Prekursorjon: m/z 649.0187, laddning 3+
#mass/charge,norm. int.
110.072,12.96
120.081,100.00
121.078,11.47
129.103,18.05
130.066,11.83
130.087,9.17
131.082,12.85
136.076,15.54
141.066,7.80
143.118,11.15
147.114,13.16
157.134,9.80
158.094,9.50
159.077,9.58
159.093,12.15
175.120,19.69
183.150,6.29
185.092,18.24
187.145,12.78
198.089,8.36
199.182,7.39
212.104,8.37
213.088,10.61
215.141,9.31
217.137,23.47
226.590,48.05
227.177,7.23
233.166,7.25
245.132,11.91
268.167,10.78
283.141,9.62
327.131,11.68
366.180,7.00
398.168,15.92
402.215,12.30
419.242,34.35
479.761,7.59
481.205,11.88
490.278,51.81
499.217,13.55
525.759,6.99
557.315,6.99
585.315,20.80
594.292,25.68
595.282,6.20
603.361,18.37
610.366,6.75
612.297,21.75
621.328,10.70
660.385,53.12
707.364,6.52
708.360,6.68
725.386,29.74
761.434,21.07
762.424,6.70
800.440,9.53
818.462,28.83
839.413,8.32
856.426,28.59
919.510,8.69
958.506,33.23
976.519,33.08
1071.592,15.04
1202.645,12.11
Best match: DPNATIIMLGTGTGIAPFR (very high, 99%)
Modified residues: none; Molecular formula: C86H141N23O26S; Bonds covered: 16 of 18; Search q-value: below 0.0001
Fragment annotation: 175.12: y1; 419.24: y3; 490.28: y4; 603.36: y5; 660.39: y6; 761.43: y7; 818.46: y8; 919.51: y9; 976.52: y10; 213.09: b2; 327.13: b3; 398.17: b4; 499.22: b5; 612.30: b6; 725.39: b7; 856.43: b8; 158.09: y1-NH3; 402.22: y3-NH3; 800.44: y8-H2O; 958.51: y10-H2O; 479.76: y10-H2O++; 1071.59: y11-H2O; 1202.65: y12-H2O; 481.21: b5-H2O; 594.29: b6-H2O; 708.36: b7-NH3; 185.09: a2; 131.08: int GT-CO; 141.07: int GT-H2O; 159.08: int GT; 187.15: int TI-CO; 199.18: int II-CO; 212.10: int PN; 215.14: int TI; 217.14: int IM-CO; 227.18: int II; 245.13: int IM; 283.14: int PNA; 120.08: imm F

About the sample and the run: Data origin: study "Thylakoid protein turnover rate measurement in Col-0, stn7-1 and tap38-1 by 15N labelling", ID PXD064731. Species: Arabidopsis thaliana. Conditions of this sample: strain: Col-0; genotype: wild type; treatment: 15N metabolic labelling. Protease for the digest: trypsin. Spectra were recorded on Orbitrap Exploris 240 using HCD fragmentation.